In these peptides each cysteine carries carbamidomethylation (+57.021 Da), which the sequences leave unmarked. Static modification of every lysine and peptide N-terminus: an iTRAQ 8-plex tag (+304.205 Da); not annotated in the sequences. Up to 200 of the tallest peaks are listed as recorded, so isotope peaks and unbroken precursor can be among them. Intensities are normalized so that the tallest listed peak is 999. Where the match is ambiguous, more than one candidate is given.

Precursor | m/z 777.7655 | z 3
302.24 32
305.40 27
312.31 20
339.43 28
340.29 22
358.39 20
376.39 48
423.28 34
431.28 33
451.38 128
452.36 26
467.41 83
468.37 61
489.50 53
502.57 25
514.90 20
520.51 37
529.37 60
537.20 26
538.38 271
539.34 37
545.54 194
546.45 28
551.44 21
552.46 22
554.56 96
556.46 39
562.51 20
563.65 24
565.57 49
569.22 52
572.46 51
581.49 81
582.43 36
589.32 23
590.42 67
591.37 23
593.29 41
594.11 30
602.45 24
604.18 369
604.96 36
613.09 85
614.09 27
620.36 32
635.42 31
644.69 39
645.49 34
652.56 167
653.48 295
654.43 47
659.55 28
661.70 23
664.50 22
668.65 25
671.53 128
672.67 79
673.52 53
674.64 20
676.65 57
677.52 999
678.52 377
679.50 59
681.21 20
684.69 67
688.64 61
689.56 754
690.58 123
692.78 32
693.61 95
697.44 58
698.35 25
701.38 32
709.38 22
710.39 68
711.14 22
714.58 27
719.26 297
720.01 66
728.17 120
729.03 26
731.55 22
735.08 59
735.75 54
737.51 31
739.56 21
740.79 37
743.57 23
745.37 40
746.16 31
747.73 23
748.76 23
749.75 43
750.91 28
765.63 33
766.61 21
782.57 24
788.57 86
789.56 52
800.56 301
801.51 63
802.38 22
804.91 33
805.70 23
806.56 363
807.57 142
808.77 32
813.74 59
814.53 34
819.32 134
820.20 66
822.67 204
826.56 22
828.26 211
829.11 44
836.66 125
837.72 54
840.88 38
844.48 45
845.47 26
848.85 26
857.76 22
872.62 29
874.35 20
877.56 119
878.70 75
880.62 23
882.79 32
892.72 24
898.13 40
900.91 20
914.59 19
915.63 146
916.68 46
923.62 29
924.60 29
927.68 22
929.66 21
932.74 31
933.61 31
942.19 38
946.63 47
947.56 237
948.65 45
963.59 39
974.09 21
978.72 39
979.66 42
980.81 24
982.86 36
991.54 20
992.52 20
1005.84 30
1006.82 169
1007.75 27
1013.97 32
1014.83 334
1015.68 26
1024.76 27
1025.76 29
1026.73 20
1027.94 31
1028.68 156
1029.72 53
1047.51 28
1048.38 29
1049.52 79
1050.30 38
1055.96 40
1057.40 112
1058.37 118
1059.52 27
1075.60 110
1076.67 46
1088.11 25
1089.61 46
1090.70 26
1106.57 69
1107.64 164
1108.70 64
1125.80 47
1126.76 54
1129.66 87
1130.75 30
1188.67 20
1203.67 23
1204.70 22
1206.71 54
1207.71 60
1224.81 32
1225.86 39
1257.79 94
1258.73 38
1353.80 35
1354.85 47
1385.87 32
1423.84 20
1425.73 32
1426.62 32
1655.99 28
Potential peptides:
1. YIAIASTTVETAEPEK	99%
Modified residues: only the fixed ones; Precursor error: -3.6 ppm; Bonds covered: 13 of 15; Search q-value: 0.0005
Interpreted peaks: 451.38 (y1), 452.36 (y1 13C), 554.56 (y7++ or b8-H2O++), 581.49 (b2), 582.43 (b2 13C), 604.18 (y8++ or b9-H2O++), 613.09 (b9++), 652.56 (b3), 677.52 (y3), 678.52 (y3 13C), 719.26 (b11-H2O++), 728.17 (b11++), 765.63 (b4), 766.61 (b4 13C), 788.57 (y4-H2O), 806.56 (y4), 807.57 (y4 13C), 819.32 (b13-H2O++), 828.26 (b13++), 836.66 (b5), 837.72 (b5 13C), 877.56 (y5), 878.70 (y5 13C), 923.62 (b6), 978.72 (y6), 1024.76 (b7), 1107.64 (y7), 1108.70 (y7 13C), 1125.80 (b8), 1206.71 (y8), 1224.81 (b9), 1353.80 (b10)

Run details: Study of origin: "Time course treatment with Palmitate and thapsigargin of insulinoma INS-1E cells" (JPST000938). The sample was prepared from Rattus rattus. Sample conditions: material: INS-1E insulinoma cells; strain: INS-1E. Proteolysis: trypsin. Setup: LTQ Orbitrap Velos, CID. Expect fragment mass errors of up to 0.5 m/z.